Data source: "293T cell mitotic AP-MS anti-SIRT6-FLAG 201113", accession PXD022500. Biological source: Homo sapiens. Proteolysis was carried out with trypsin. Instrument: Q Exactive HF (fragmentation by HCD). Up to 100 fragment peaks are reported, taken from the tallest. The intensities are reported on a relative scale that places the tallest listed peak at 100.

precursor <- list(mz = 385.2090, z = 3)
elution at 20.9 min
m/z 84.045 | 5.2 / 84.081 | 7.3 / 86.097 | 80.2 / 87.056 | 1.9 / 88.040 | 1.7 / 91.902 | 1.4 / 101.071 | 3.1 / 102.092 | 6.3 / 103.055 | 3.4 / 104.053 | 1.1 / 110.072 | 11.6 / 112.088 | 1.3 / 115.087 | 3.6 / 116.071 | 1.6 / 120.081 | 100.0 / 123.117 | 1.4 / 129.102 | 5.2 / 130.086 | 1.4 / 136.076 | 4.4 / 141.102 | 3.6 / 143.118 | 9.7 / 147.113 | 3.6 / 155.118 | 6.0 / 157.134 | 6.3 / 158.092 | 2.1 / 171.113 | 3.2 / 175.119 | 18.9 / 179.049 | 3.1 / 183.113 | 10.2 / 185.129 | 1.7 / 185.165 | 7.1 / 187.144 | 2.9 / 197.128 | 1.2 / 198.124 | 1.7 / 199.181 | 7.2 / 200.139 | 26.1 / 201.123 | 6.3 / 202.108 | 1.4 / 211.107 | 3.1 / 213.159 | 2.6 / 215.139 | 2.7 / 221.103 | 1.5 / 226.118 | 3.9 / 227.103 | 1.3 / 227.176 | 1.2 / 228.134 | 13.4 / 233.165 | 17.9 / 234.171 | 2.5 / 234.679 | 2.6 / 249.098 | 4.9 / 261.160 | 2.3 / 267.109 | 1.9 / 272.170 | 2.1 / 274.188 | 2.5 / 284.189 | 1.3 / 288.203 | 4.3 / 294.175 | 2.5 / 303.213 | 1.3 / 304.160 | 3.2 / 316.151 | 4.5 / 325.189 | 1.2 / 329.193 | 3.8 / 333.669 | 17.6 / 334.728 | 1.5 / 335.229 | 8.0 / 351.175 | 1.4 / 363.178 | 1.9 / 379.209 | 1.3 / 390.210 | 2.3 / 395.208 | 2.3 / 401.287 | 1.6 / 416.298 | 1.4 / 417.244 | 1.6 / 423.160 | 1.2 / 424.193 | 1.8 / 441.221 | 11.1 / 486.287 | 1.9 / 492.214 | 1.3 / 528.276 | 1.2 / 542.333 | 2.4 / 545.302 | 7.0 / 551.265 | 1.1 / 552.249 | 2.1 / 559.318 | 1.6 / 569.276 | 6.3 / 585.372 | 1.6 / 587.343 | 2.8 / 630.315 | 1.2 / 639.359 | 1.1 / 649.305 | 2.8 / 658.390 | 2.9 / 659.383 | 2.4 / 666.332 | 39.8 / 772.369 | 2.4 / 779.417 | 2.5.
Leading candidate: FLNLPQHER (0.99)
Precursor error: +1.0 ppm | Intensity explained: 66% | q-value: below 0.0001 | Protein match: DNA-binding protein SATB2 (SATB2, Q9UPW6) | Precursor neutral mass: 1152.605 Da | Order not fixed by the main ion series: F1-L2
Matched peaks: 84.045: imm. E-H2O, 86.097: imm. L/I, 87.056: imm. N, 101.071: imm. Q, 110.072: imm. H, 112.088: imm. R-NH3, 120.081: imm. F, 158.092: y1-NH3+, 175.119: y1+, 198.124: internal PQ-CO, 200.139: internal LN-CO, 226.118: internal PQ, 228.134: internal LN, 233.165: a2+, 249.098: internal HE-H2O, 261.160: b2+, 267.109: internal HE, 304.160: y2+, 325.189: internal NLP, 333.669: y5++, 363.178: internal PQH, 379.209: prec-H2O+++, 390.210: y6++, 424.193: y3-NH3+, 441.221: y3+, 551.265: y4-H2O+, 552.249: y4-NH3+, 569.276: y4+, 649.305: y5-NH3+, 666.332: y5+, 779.417: y6+